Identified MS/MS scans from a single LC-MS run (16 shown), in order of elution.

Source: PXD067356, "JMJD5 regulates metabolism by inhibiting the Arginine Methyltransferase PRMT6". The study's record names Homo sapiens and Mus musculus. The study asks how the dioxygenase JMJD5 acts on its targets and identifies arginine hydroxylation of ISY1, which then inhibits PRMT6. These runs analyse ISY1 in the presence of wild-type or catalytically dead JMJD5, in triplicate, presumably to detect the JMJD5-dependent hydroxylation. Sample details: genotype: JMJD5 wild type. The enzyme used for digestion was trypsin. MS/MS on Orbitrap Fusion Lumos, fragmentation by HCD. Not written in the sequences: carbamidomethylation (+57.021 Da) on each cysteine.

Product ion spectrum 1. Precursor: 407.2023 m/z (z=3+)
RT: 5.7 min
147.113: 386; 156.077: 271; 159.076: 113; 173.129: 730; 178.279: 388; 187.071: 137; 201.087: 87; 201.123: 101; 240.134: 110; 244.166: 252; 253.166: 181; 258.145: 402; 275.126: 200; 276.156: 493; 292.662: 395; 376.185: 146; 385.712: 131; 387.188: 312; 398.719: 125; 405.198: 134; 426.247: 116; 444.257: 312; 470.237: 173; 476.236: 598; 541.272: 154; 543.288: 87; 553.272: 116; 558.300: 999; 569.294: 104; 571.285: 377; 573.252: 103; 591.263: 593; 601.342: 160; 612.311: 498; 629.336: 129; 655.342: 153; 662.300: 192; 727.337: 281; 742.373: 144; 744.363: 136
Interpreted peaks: 147.113: y1, 159.076: AD-CO internal, 187.071: AD internal, 201.087: AE internal, 253.166: b2-NH3, 258.145: y2-H2O, 276.156: y2, 387.188: y3-H2O, 405.198: y3, 426.247: b4-H2O, 444.257: b4, 476.236: y4, 541.272: b5-NH3, 558.300: b5, 573.252: y5-H2O, 591.263: y5, 601.342: a6, 612.311: b6-NH3, 629.336: b6, 662.300: y6, 727.337: b7-NH3, 744.363: b7
Likeliest peptide: LRSSNADAEEK [99%]
PTMs: none
Chemical formula: C48H82N16O21
Theoretical neutral mass: 1218.5840 Da
Error: +0.8 ppm
Species: Homo sapiens
Stretches of unproven order: L1-S4

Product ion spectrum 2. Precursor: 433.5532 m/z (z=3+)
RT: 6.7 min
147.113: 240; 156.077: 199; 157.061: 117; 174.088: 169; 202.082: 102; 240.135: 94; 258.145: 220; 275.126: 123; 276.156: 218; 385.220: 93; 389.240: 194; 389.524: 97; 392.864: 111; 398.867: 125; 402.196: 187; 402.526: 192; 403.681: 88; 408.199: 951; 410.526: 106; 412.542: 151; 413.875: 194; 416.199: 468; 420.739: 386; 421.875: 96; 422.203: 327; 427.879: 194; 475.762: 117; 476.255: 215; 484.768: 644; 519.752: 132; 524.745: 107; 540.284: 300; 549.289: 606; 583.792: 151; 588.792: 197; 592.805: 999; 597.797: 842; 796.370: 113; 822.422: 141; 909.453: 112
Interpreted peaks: 147.113: y1, 174.088: a2, 202.082: b2, 258.145: y2-H2O, 276.156: y2, 385.220: y6(2+), 389.240: y3, 420.739: y7(2+), 427.879: precursor-NH3(3+), 475.762: y8-H2O(2+), 476.255: y8-NH3(2+), 484.768: y8(2+), 540.284: y9-H2O(2+), 549.289: y9(2+), 592.805: y10(2+)
Likeliest peptide: NSEQARSHLEK [99%]
PTMs: none
Chemical formula: C52H87N19O20
Theoretical neutral mass: 1297.6375 Da
Error: +0.2 ppm
Stretches of unproven order: R6-H8

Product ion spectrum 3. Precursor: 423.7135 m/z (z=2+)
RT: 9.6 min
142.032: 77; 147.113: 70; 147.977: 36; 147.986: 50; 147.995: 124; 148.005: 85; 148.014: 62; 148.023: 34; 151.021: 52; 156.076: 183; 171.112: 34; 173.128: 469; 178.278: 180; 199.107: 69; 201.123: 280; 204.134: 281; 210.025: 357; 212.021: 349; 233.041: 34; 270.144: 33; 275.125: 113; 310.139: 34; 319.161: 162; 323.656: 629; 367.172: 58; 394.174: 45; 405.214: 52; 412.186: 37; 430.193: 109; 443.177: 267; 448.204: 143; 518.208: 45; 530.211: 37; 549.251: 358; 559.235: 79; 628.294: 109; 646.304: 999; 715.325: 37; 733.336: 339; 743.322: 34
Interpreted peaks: 147.113: y1, 171.112: PT-CO internal, 173.128: a2, 199.107: PT internal, 201.123: b2, 204.134: y2, 319.161: y3, 323.656: y6(2+), 367.172: y7(2+), 430.193: y4-H2O, 443.177: PTED internal, 448.204: y4, 549.251: y5, 628.294: y6-H2O, 646.304: y6, 715.325: y7-H2O, 733.336: y7
Likeliest peptide: ISPTEDGK [99%]
PTMs: none
Chemical formula: C35H59N9O15
Theoretical neutral mass: 845.4131 Da
Error: -0.7 ppm
Species: Homo sapiens
Stretches of unproven order: none

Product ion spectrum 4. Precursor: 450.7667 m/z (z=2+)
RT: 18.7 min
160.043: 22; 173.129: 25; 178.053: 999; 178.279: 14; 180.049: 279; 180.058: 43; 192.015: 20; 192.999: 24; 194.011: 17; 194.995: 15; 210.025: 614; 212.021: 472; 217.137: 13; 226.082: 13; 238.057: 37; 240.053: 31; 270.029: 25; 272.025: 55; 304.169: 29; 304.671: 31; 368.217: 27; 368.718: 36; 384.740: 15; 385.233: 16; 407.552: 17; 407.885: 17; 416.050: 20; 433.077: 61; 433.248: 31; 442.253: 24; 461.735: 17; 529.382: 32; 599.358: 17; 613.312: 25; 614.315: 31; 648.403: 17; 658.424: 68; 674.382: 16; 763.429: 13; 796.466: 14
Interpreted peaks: 226.082: b2-NH3, 384.740: y6-H2O(2+), 385.233: y6-NH3(2+), 442.253: precursor-NH3(2+), 529.382: y4, 658.424: y5
Likeliest peptide: NQELRIK [90%]
PTMs: none
Chemical formula: C38H69N13O12
Theoretical neutral mass: 899.5189 Da
Error: -0.0 ppm
Stretches of unproven order: N1-Q2, L4-K7

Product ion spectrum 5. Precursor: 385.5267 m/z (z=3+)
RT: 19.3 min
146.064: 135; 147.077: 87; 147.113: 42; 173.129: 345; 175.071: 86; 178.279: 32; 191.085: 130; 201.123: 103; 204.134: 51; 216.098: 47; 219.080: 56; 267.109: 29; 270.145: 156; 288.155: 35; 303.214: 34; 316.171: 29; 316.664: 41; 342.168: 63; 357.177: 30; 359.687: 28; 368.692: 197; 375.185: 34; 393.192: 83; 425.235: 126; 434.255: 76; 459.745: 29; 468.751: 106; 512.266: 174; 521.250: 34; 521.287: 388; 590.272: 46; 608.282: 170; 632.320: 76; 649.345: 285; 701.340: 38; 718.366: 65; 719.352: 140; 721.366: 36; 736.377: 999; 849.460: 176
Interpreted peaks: 147.077: SS-CO internal, 147.113: y1, 173.129: SL-CO internal, 175.071: SS internal, 191.085: a2, 201.123: SL internal, 216.098: SQ internal, 219.080: b2, 270.145: SSL-H2O internal, 288.155: SSL internal, 303.214: y2, 316.171: y5-H2O(2+), 316.664: y5-NH3(2+), 359.687: y6-H2O(2+), 368.692: y6(2+), 375.185: SSLS internal, 425.235: y7(2+), 434.255: y3, 459.745: y8-H2O(2+), 468.751: y8(2+), 512.266: y9(2+), 521.287: y4, 632.320: y5-NH3, 649.345: y5, 718.366: y6-H2O, 719.352: y6-NH3, 736.377: y6, 849.460: y7
Likeliest peptide: MSSLSQSMRK [99%]
PTMs: none
Chemical formula: C45H83N15O16S2
Theoretical neutral mass: 1153.5584 Da
Error: -0.1 ppm
Species: Homo sapiens
Stretches of unproven order: none

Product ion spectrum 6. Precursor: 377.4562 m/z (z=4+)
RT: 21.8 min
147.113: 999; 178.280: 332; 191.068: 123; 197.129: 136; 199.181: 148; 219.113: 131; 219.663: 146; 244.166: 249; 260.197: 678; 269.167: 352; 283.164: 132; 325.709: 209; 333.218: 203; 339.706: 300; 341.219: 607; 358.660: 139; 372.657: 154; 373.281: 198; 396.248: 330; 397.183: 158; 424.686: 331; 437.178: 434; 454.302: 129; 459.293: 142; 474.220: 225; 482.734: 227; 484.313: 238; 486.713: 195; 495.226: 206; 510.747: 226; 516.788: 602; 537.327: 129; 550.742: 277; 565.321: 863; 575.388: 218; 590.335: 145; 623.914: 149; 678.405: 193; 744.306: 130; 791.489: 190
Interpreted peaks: 147.113: y1, 260.197: y2, 373.281: y3, 484.313: y4-NH3, 495.226: b9-NH3(2+), 516.788: y9-H2O(2+)
Likeliest peptide: NGERPSHEVQIIK [90%]
PTMs: none
Chemical formula: C64H107N21O21
Theoretical neutral mass: 1505.7950 Da
Error: +0.4 ppm
Species: Homo sapiens
Stretches of unproven order: N1-Q10
Probably mixed in: ALRSHILPPK, 3+, precursor 377.90. Ions: 244.166: y2, 341.219: y3, 454.302: y4, 565.321: b5, 678.405: b6, 791.489: b7

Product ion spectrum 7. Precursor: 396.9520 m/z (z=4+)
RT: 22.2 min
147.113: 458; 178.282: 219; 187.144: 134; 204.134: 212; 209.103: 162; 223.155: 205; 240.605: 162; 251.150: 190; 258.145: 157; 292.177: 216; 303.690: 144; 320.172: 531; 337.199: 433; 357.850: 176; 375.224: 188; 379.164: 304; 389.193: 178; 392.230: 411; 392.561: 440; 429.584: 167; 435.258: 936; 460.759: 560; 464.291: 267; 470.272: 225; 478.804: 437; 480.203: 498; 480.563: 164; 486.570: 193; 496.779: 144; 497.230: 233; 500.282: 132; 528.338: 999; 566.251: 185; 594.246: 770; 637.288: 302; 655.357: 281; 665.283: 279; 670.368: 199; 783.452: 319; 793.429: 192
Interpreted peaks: 147.113: y1, 204.134: y2, 209.103: AH internal, 223.155: HI-CO internal, 240.605: b3(2+), 251.150: HI internal, 292.177: a2, 320.172: b2, 357.850: b8(3+), 392.230: y6(2+), 460.759: y7(2+), 480.203: b3, 566.251: a4, 594.246: b4, 637.288: a5, 665.283: b5, 670.368: y5, 783.452: y6
Likeliest peptide: RYCNAHIRYFGK [99%]
PTMs: only the fixed ones
Chemical formula: C71H105N23O17S
Theoretical neutral mass: 1583.7780 Da
Error: +0.6 ppm
Species: Homo sapiens
Stretches of unproven order: R1-Y2, Y9-F10

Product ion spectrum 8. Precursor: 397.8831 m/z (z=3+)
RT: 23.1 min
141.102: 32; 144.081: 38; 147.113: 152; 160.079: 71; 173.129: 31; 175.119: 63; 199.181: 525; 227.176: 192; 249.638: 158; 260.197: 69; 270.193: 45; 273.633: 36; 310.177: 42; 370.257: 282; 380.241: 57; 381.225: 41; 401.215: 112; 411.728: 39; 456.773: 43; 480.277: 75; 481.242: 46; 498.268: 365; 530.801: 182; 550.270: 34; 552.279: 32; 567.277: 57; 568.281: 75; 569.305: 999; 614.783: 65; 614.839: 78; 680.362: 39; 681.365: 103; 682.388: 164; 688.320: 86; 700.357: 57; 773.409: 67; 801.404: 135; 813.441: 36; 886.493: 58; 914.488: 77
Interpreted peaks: 147.113: y1, 260.197: y2, 480.277: y8(2+), 530.801: y9(2+), 688.320: b6
Likeliest peptide: MTNRQGMLLK [90%]
PTMs: none
Chemical formula: C49H90N16O14S2
Theoretical neutral mass: 1190.6264 Da
Error: +0.9 ppm
Stretches of unproven order: N3-G6, M7-L8
Probably mixed in: IIAPPER, 2+, precursor 398.24. Ions: 175.119: y1, 227.176: b2, 401.215: y3, 498.268: y4, 569.305: y5, 682.388: y6

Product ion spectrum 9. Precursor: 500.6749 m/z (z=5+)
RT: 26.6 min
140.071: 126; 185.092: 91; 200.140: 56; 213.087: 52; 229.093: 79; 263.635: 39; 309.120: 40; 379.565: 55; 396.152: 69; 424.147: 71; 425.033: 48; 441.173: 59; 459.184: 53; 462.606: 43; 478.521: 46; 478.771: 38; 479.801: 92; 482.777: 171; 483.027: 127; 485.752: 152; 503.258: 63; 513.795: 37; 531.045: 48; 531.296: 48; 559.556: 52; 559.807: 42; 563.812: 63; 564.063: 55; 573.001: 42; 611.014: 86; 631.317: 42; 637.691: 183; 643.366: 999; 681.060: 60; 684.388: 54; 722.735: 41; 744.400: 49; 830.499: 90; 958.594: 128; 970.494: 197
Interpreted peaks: 213.087: b2-H2O, 229.093: NN internal, 441.173: b4-H2O, 459.184: b4, 485.752: y8(2+), 503.258: y4, 573.001: y14(3+), 611.014: y15(3+), 631.317: y5, 643.366: y16(3+), 681.060: y17(3+), 744.400: y6, 970.494: y8
Likeliest peptide: ETNNIPNHRVLIKPEIQNNQK [90%]
PTMs: none
Chemical formula: C107H179N35O34
Theoretical neutral mass: 2498.3354 Da
Error: +1.1 ppm
Species: Homo sapiens
Stretches of unproven order: E1-N4, H8-K13, P14-E15, N18-K21

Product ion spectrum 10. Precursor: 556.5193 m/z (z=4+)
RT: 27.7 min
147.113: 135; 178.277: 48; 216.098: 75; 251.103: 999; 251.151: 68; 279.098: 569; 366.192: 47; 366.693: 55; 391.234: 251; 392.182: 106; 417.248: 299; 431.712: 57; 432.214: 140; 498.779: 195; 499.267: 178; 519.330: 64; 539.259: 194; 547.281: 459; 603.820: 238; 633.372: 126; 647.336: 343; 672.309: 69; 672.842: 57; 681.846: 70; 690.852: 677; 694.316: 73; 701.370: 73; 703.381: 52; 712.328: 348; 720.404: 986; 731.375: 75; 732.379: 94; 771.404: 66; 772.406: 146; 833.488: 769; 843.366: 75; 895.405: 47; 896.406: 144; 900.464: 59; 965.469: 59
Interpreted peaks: 147.113: y1, 251.151: b2, 547.281: y10(2+), 603.820: y11(2+), 647.336: y12(2+), 681.846: y13-H2O(2+), 690.852: y13(2+), 694.316: b7-H2O, 712.328: b7, 843.366: b8
Likeliest peptide: IHTTSDGMSSISERDLASSTK [90%]
PTMs: none
Chemical formula: C89H151N27O37S
Theoretical neutral mass: 2222.0485 Da
Error: -0.2 ppm
Species: Homo sapiens
Stretches of unproven order: I1-H2, T3-G7, S12-T20
Probably mixed in: DYLSNKPFK, 2+, precursor 556.29. Ions: 279.098: b2, 391.234: y3, 392.182: b3, 519.330: y4, 633.372: y5, 720.404: y6, 833.488: y7, 965.469: b8

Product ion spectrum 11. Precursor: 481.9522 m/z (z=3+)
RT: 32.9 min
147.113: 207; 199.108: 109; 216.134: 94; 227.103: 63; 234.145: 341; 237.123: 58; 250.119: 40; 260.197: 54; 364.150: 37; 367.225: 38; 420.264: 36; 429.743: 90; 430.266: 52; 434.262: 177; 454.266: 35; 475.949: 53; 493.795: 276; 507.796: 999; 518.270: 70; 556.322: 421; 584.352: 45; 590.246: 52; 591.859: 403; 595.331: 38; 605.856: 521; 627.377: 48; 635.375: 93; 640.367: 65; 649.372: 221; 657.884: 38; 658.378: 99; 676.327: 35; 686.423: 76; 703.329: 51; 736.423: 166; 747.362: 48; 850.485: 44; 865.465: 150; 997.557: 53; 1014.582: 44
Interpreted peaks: 147.113: y1, 216.134: y2-H2O, 234.145: y2, 430.266: y4, 434.262: b8(2+), 475.949: precursor-H2O(3+), 507.796: b9(2+), 556.322: b10(2+), 595.331: b5-NH3, 605.856: b11(2+), 640.367: b12-H2O(2+), 649.372: b12(2+), 850.485: b8-NH3, 997.557: b9-NH3, 1014.582: b9
Likeliest peptide: ARDRLLAAFPVSK [90%]
PTMs: none
Chemical formula: C65H110N20O17
Theoretical neutral mass: 1442.8358 Da
Error: -0.7 ppm
Species: Homo sapiens
Stretches of unproven order: A1-A8

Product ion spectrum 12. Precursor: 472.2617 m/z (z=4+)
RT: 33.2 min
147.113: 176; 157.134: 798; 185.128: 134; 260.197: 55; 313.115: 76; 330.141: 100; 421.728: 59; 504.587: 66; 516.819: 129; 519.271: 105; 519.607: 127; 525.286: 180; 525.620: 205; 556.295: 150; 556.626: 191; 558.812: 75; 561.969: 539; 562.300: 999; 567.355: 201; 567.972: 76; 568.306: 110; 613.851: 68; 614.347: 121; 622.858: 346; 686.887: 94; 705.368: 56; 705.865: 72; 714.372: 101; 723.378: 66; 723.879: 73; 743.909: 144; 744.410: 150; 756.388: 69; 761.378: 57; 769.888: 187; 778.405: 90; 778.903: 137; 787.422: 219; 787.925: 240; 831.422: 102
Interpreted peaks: 147.113: y1, 157.134: a2, 185.128: b2, 330.141: QSN internal, 516.819: y8(2+), 525.286: y13(3+), 525.620: y13(3+) M+1, 567.972: y14(3+), 568.306: y14(3+) M+1, 613.851: y10-H2O(2+), 614.347: y10-NH3(2+), 622.858: y10(2+), 686.887: y11(2+), 743.909: y12(2+), 744.410: y12(2+) M+1, 787.422: y13(2+), 787.925: y13(2+) M+1
Likeliest peptide: AIQSNQPDRALRFLEK [90%]
PTMs: none
Chemical formula: C82H136N26O25
Theoretical neutral mass: 1885.0170 Da
Error: +0.4 ppm
Species: Homo sapiens
Stretches of unproven order: A1-I2, P7-D8, R9-E15

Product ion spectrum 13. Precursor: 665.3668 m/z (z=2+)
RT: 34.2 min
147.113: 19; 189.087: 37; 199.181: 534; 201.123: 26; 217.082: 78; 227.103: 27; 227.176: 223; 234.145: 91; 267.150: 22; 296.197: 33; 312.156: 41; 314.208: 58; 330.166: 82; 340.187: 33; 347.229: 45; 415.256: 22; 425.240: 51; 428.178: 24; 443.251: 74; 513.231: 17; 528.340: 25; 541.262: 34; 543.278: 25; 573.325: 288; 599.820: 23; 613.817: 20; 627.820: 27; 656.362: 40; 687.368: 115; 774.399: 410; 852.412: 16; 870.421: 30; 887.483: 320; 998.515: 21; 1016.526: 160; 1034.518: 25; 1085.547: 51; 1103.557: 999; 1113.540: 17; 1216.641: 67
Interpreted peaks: 147.113: y1, 189.087: SE-CO internal, 199.181: a2, 201.123: LS internal, 217.082: SE internal, 227.103: PE internal, 227.176: b2, 234.145: y2, 296.197: b3-H2O, 312.156: LSE-H2O internal, 314.208: b3, 330.166: LSE internal, 340.187: PEI internal, 347.229: y3, 415.256: a4, 425.240: b4-H2O, 428.178: SNPE internal, 443.251: b4, 543.278: y10-H2O(2+), 573.325: y5, 599.820: y11-H2O(2+), 656.362: precursor-H2O(2+), 687.368: y6, 774.399: y7, 887.483: y8, 998.515: y9-H2O, 1016.526: y9, 1085.547: y10-H2O, 1103.557: y10, 1216.641: y11
Likeliest peptide: LLSELSNPEISK [99%]
PTMs: none
Chemical formula: C58H100N14O21
Theoretical neutral mass: 1328.7187 Da
Error: +0.2 ppm
Species: Homo sapiens
Stretches of unproven order: P8-E9

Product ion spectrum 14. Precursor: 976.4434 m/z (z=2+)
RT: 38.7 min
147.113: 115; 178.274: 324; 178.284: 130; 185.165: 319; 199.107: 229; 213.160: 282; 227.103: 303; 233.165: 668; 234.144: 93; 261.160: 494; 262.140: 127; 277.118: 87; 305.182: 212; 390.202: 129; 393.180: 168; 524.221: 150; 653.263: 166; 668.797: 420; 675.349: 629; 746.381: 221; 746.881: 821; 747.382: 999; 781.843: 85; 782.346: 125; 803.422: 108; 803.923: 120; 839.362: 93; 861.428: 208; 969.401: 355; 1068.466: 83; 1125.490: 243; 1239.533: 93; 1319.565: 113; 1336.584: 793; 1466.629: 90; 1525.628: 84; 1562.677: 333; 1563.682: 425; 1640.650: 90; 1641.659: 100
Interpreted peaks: 147.113: y1, 185.165: a2, 213.160: b2, 234.144: y2, 305.182: y3, 675.349: y6, 861.428: y7, 1525.628: y13, 1640.650: y14, 1641.659: y14 M+1
Likeliest peptide: VIVDGSDM[Oxidation]EEWPCIASK [99%]
PTMs: oxidation on M8
Chemical formula: C83H130N20O30S2
Theoretical neutral mass: 1950.8703 Da
Error: +1.0 ppm
Stretches of unproven order: V1-I2, G5-E10, P12-I14

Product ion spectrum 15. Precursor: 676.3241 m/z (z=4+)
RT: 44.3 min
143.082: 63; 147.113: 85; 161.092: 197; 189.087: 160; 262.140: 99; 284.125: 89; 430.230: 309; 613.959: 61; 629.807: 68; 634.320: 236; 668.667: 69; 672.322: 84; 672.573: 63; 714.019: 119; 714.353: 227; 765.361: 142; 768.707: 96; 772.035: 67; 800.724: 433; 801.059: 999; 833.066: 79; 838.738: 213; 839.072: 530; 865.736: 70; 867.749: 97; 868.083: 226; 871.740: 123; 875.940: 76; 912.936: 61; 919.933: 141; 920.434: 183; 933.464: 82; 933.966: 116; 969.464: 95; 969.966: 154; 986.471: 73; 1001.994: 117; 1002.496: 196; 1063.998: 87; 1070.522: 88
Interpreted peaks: 147.113: y1, 161.092: a2, 189.087: b2, 262.140: y2, 284.125: PAD internal, 430.230: y4, 634.320: y6, 714.019: y18(3+), 714.353: y18(3+) M+1, 765.361: y7, 800.724: y20(3+), 801.059: y20(3+) M+1, 838.738: y21(3+), 839.072: y21(3+) M+1, 867.749: y22(3+), 868.083: y22(3+) M+1, 919.933: b15(2+), 920.434: b15(2+) M+1, 933.464: y16(2+), 933.966: y16(2+) M+1, 969.464: b16(2+), 969.966: b16(2+) M+1, 1001.994: y17(2+), 1002.496: y17(2+) M+1, 1070.522: y18(2+)
Likeliest peptide: TSNPYHHDQLDRIFNVMGFPADK [99%]
PTMs: none
Chemical formula: C120H176N34O36S
Theoretical neutral mass: 2701.2707 Da
Error: -1.3 ppm
Stretches of unproven order: P4-Y5, D8-N15, G18-F19, P20-A21

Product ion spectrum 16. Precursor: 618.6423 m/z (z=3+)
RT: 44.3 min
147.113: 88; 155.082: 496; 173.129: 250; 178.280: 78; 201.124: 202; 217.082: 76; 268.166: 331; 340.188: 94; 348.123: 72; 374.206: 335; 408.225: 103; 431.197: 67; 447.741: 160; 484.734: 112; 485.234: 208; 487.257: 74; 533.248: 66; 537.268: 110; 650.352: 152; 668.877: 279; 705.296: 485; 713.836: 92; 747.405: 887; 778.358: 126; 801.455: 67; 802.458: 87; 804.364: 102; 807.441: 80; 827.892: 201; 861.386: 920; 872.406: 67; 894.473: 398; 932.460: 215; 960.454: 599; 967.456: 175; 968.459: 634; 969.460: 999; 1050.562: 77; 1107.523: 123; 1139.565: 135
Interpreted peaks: 147.113: y1, 340.188: PLE internal, 374.206: y6(2+), 408.225: y3, 431.197: b8(2+), 447.741: y7(2+), 487.257: FPLE internal, 533.248: b4, 537.268: y4, 650.352: y5, 705.296: b6, 747.405: y6, 804.364: b7, 861.386: b8, 894.473: y7, 932.460: a9, 960.454: b9, 1050.562: y9, 1107.523: b10
Likeliest peptide: NRFDGDVGVFPLEFNK [99%]
PTMs: none
Chemical formula: C85H124N22O25
Theoretical neutral mass: 1852.9108 Da
Error: -3.1 ppm
Stretches of unproven order: N1-D4, G5-D6, F14-N15